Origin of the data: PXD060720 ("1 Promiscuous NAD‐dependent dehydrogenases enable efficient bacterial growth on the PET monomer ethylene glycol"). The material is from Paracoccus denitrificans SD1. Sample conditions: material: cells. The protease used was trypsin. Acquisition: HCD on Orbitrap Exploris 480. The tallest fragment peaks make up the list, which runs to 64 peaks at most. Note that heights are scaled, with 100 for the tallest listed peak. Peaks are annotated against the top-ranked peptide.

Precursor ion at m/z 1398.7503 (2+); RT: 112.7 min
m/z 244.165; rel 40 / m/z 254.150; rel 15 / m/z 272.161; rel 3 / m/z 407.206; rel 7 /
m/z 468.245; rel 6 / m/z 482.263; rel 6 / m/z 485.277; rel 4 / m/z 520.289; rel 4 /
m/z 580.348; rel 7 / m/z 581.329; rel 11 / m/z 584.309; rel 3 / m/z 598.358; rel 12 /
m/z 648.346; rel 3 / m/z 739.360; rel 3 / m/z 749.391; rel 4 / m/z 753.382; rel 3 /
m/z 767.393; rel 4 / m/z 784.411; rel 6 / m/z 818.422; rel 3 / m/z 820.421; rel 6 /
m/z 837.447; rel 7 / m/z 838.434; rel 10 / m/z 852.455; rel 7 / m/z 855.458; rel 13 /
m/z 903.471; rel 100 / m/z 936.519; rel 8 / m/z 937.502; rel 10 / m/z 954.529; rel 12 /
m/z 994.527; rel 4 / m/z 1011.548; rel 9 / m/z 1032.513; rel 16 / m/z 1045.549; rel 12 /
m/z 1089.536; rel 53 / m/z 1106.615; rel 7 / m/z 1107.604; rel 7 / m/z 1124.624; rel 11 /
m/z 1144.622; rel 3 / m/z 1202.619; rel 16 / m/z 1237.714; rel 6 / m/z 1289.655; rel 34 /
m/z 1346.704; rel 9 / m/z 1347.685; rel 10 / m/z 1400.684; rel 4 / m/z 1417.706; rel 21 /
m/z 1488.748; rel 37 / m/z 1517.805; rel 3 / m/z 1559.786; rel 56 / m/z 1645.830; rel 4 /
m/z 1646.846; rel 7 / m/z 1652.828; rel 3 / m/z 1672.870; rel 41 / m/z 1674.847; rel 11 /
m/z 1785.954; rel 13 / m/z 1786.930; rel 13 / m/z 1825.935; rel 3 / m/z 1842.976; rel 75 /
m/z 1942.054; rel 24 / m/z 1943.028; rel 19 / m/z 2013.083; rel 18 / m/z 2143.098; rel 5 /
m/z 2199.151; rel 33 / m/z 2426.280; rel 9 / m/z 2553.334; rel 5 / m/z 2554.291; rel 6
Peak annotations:
407.206: y3 +TMR
520.289: y4 +L
648.346: y5 +Q
749.391: y6 +T
903.471: y8 +PG
1032.513: y9 +E
1089.536: y10 +G
1202.619: y11 +I
1289.655: y12 +S
1417.706: y13 +Q
1488.748: y14 +A
1559.786: y15 +A
1672.870: y16 +I
1785.954: y17 +I
1842.976: y18 +G
1942.054: y19 +V
2013.083: y20 +A
2199.151: y22 +GE
2426.280: y24 +NI
272.161: b3 +GTL
485.277: b5 +VN
598.358: b6 +I
784.411: b8 +GE
855.458: b9 +A
954.529: b10 +V
1011.548: b11 +G
1124.624: b12 +I
1237.714: b13 +I
1400.684: y13-NH3
1825.935: y18-NH3
254.150: b3-H2O
468.245: b5-NH3
580.348: b6-H2O
581.329: b6-NH3
767.393: b8-NH3
837.447: b9-H2O
838.434: b9-NH3
936.519: b10-H2O
937.502: b10-NH3
994.527: b11-NH3
1106.615: b12-H2O
1107.604: b12-NH3
244.165: a3
First choice: GTLVNIGEAVGIIAAQSIGEPGTQLTMR [high, 99%]
Modifications: none | Mass error: +0.3 ppm | Backbone bonds with an ion: 21 of 27 | Residues whose order the peaks leave open: G1-L3, G7-E8, P21-G22, T26-R28
Probable co-eluting peptide: VPLGNEQINAIEAVAMVGGLSTSLADPK [z=2] - y8 818.422, y11 1045.549, y12 1144.622, y14 1346.704